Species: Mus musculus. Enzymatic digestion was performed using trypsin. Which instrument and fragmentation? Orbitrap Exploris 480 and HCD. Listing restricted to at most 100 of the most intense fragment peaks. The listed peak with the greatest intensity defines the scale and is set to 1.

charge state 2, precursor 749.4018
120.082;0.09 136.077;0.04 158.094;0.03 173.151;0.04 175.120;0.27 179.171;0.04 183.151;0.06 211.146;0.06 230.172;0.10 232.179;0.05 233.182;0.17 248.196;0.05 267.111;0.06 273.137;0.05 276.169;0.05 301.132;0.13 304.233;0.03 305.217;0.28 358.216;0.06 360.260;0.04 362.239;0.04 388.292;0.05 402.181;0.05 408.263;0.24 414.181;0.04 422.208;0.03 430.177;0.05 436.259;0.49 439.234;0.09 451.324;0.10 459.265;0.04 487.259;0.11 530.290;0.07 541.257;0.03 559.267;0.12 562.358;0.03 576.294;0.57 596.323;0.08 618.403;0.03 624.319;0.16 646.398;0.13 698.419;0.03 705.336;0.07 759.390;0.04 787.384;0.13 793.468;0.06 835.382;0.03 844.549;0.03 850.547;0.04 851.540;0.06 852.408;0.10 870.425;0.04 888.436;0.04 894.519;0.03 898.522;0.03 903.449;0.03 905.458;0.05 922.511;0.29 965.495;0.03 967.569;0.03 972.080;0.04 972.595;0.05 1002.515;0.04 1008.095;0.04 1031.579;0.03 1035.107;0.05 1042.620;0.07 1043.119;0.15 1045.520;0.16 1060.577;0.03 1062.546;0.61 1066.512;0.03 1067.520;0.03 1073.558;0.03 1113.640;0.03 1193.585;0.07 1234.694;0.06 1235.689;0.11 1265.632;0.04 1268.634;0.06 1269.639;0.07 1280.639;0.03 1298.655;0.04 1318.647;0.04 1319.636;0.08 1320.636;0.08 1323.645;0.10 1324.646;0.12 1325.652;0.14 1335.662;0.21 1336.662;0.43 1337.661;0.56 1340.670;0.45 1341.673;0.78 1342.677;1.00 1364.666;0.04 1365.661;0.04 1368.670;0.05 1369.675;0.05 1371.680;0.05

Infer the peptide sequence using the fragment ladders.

From precursor m/z 749.4018 and charge 2+, the neutral mass comes to 1496.789 Da.

y series (read from the C-terminus; start 19.018, water plus a proton):
y1 175.120: +156.102 = R
y2 276.169: +101.049 = T
y3 439.234: +163.065 = Y
y4 576.294: +137.060 = H
y5 705.336: +129.042 = E
y6 852.408: +147.072 = F
y7 965.495: +113.087 = L/I
y8 1062.546: +97.051 = P
Remaining mass between the last y ion and MH+: 435.25 = M with the terminal +304.21

b series from the N-terminal end, starting value H+ (1.007):
b1 436.259: +435.252 = M with the terminal +304.21
b3 646.398: +210.139 = a gap, perhaps L/I + P
b4 793.468: +147.070 = F
b5 922.511: +129.043 = E

It matches (tmtpro)-MPLFEHYTR, which is 1496.777 Da by calculation. Caveat: nothing in these steps tells L from I.

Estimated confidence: 99%
Fragment matches: F immonium at 120.08 | Y immonium at 136.08 | y1-NH3 at 158.09 | y1 at 175.12 | y2 at 276.17 | whole tag at 305.22 | int(PLF) at 358.22 | int(HYT) at 402.18 | a1 at 408.26 | int(FEH) at 414.18 | y3-NH3 at 422.21 | int(EHY) at 430.18 | b1 at 436.26 | y3 at 439.23 | int(PLFE) at 487.26 | b6²⁺ at 530.29 | y4-NH3 at 559.27 | y4 at 576.29 | a3 at 618.40 | int(PLFEH) at 624.32 | b3 at 646.40 | y5 at 705.34 | int(PLFEHY) at 787.38 | b4 at 793.47 | y6-NH3 at 835.38 | y6 at 852.41 | a5 at 894.52 | b5 at 922.51 | y7 at 965.50 | y8-NH3 at 1045.52 | y8 at 1062.55